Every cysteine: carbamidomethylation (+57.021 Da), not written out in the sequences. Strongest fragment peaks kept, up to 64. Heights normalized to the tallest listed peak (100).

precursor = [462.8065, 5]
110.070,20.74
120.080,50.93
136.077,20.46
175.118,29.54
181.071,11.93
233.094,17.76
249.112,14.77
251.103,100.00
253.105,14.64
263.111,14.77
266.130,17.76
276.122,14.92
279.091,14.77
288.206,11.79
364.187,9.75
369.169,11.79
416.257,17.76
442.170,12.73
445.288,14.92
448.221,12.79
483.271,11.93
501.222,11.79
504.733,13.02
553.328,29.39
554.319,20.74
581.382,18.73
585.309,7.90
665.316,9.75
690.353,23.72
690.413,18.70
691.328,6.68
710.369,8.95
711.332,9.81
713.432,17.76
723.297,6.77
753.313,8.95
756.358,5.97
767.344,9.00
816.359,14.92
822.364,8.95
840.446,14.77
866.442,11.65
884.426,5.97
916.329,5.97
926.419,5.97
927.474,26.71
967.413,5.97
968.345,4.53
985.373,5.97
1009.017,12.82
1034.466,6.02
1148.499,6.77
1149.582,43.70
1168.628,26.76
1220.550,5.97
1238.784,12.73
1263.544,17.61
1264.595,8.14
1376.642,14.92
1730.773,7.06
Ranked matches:
#1 DYQDFQHLDNDNDHHQLR (confidence 99%)
Modified residues: none; Molecular formula: C97H136N32O35; Calculated mass: 2308.9846 Da; Precursor error: +5.0 ppm; Bonds covered: 9 of 17; Protein's organism: Mus musculus; Residues whose order the peaks leave open: D1-H7, D11-N12, D13-H14
Assignments:
- 175.118: y(1)
- 288.206: y(2)
- 416.257: y(3)
- 553.328: y(4)
- 1034.466: y(8)
- 1148.499: y(9)
- 1263.544: y(10)
- 1376.642: y(11)
- 753.313: b(12)++
- 251.103: a(2)
- 110.070: imm H
- 120.080: imm F
- 136.077: imm Y

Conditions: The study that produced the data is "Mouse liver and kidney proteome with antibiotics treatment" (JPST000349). Organism: Mus musculus. Digestion of the proteins employed trypsin. The data come from TripleTOF 5600.